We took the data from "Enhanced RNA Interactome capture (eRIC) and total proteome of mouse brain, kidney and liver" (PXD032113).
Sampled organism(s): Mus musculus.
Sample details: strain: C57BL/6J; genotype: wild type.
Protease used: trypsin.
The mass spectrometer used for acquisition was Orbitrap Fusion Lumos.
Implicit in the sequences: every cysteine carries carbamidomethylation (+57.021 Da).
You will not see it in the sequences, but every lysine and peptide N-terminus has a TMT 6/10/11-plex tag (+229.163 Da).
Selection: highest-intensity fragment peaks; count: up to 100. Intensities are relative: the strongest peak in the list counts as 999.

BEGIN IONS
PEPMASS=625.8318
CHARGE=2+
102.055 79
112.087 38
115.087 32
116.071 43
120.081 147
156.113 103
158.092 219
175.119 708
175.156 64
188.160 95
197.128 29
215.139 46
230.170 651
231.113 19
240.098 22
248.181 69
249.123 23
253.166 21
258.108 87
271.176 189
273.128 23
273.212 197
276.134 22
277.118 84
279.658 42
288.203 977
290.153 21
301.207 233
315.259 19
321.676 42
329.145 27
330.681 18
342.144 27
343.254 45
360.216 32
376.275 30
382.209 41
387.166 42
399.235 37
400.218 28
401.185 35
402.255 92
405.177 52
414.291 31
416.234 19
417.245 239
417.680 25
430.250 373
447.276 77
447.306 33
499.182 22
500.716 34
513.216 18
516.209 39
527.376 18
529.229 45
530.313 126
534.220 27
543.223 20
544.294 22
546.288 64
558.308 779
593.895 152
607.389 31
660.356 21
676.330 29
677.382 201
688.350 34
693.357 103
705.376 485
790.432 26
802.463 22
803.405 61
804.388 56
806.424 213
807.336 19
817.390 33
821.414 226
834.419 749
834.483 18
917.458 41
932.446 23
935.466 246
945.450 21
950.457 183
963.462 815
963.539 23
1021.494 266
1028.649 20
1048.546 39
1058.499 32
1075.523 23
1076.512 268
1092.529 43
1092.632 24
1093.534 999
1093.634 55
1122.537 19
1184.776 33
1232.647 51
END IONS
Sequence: AEQFEELR (near certain)
Elemental formula: C52[13C]4H88N13[15N]O18 | Calculated monoisotopic mass: 1249.6506 Da | Intensity explained: 72% | Bond coverage: 7 of 7 | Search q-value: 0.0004 | Order taken from the database: none
Fragment matches: 175.119 -> y1, 288.203 -> y2, 417.245 -> y3, 546.288 -> y4, 693.357 -> y5, 821.414 -> y6, 950.457 -> y7, 301.207 -> b1, 430.250 -> b2, 558.308 -> b3, 705.376 -> b4, 834.419 -> b5, 963.462 -> b6, 158.092 -> y1-NH3, 271.176 -> y2-NH3, 399.235 -> y3-H2O, 400.218 -> y3-NH3, 676.330 -> y5-NH3, 803.405 -> y6-H2O, 804.388 -> y6-NH3, 932.446 -> y7-H2O, 688.350 -> b4-NH3, 817.390 -> b5-NH3, 945.450 -> b6-H2O, 273.212 -> a1, 402.255 -> a2, 530.313 -> a3, 677.382 -> a4, 806.424 -> a5, 935.466 -> a6, 240.098 -> int EQ-H2O, 249.123 -> int FE-CO, 258.108 -> int EQ, 276.134 -> int QF, 277.118 -> int FE, 387.166 -> int EQF-H2O, 405.177 -> int EQF, 534.220 -> int EQFE, 102.055 -> Imm-E, 112.087 -> Imm-R-NH3, 120.081 -> Imm-F, 230.170 -> cleaved tag